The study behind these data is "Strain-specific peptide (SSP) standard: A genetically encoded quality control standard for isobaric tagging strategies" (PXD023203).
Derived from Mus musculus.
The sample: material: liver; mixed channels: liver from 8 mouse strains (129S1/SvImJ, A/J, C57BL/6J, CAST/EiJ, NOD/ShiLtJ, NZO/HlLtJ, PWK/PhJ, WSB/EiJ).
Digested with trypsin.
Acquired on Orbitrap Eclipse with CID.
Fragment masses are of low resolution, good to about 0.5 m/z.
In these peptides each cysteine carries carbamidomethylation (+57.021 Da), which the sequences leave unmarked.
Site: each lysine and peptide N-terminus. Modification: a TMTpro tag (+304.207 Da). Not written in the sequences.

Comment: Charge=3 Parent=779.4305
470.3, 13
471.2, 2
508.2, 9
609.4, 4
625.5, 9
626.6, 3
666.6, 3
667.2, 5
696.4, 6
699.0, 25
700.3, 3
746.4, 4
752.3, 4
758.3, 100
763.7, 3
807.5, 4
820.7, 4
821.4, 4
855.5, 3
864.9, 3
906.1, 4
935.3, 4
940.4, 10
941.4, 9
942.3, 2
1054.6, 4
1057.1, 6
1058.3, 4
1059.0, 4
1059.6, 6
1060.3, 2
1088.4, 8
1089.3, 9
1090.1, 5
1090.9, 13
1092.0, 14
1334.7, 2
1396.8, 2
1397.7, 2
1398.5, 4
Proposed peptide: KSDYFM[+15.9949]PFSTGK
Conf.: 0.99
Next best: none close
Modifications: oxidation on M6
Elemental formula: C89[13C]21H169N17[15N]6O29S
Calculated monoisotopic mass: 2335.2704 Da
Precursor error: -0.3 ppm
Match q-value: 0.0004
Order not shown by the fragments: K1-D3, Y4-F5, P7-F8, S9-T10, G11-K12
Peak identities:
* 508.2 = y_2
* 696.4 = y_4
* 940.4 = y_6
* 1397.7 = y_9
* 470.3 = b_3++
* 625.5 = b_5++
* 1396.8 = b_6
* 699.0 = b_6++
* 807.5 = b_2-NH3
* 855.5 = b_9-H2O++